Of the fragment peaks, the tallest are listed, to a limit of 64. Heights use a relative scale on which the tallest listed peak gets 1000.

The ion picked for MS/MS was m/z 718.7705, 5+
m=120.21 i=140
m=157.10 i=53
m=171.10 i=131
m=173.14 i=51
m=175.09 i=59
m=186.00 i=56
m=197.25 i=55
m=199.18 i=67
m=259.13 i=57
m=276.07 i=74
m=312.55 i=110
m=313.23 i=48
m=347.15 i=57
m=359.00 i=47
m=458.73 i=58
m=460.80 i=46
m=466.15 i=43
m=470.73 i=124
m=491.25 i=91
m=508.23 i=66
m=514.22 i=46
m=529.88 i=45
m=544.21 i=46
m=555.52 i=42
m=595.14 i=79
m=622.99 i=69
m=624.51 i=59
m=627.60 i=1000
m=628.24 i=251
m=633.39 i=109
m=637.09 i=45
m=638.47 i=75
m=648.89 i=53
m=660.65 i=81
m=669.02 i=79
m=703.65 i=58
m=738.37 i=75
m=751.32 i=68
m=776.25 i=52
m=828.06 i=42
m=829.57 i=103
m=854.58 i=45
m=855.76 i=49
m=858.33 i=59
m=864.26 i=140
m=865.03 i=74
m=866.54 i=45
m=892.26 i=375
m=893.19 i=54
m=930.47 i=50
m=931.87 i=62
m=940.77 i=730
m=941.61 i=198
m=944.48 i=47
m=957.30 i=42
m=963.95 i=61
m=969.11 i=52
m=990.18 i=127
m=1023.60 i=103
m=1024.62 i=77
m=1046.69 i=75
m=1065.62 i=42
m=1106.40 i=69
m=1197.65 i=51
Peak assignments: 175.09 [y1 +R], 312.55 [y5++], 854.58 [y7 +TE], 940.77 [y16++], 627.60 [y16+++], 990.18 [y17++ +V], 660.65 [y17+++], 1023.60 [b10], 633.39 [b12++ +LE], 892.26 [b9 or y15++], 120.21 [Imm-F], 1024.62 [b10 M+1]
Best hit: ALLDAAHEAMLEAFQVPPGDRYQIVTEHKPSR
P(correct): 0.90
Elemental formula: C159H249N45O48S | Explained intensity: 45% | Cleavages seen: 7 of 31 | Neutral mass: 3588.816 Da

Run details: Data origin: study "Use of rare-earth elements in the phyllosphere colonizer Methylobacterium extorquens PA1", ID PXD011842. Sample species: Methylorubrum extorquens PA1. Experimental condition: strain: PA1; material: bacterial cells. Digestion of the proteins employed trypsin. Acquired on Orbitrap Fusion with HCD. MS2 resolution: low (0.5 m/z tolerance).